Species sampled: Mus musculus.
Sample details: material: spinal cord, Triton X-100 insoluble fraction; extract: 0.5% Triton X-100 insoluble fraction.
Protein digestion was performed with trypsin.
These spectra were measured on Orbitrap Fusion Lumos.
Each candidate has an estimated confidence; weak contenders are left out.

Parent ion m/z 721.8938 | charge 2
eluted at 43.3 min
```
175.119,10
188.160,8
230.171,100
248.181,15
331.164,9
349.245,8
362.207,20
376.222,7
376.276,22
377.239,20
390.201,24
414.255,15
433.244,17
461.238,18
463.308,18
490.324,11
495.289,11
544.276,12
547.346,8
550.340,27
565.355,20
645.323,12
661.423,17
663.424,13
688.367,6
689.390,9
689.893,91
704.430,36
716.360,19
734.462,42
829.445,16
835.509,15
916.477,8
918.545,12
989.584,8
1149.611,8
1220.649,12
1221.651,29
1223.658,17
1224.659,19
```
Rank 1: [TMT6plex]-C[Carbamidomethyl]AM[Oxidation]TALSSK[TMT6plex] 99%
Mods: a TMT 6/10/11-plex tag on the N-terminus, carbamidomethylation on C1, oxidation on M3 and a TMT 6/10/11-plex tag on K9; Formula: C54[13C]8H109N13[15N]2O19S2; Calculated mass: 1441.7675 Da; Mass error: +3.9 ppm; Matched intensity: 63%; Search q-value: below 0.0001; Protein's organism: Mus musculus; Neutral mass: 1441.773 Da; Order not shown by the fragments: none
Identified fragments:
ion	m/z
cleaved tag	230.171
a1	362.207
y1	376.276
b1	390.201
a2	433.244
b2	461.238
y2	463.308
b3-CH4SO	544.276
y3	550.340
b4-CH4SO	645.323
y4	663.424
p-CH4SO++	689.893
b5-CH4SO	716.360
y5	734.462
b6-CH4SO	829.445
y6	835.509
b7-CH4SO	916.477
y7-CH4SO	918.545
y8-CH4SO	989.584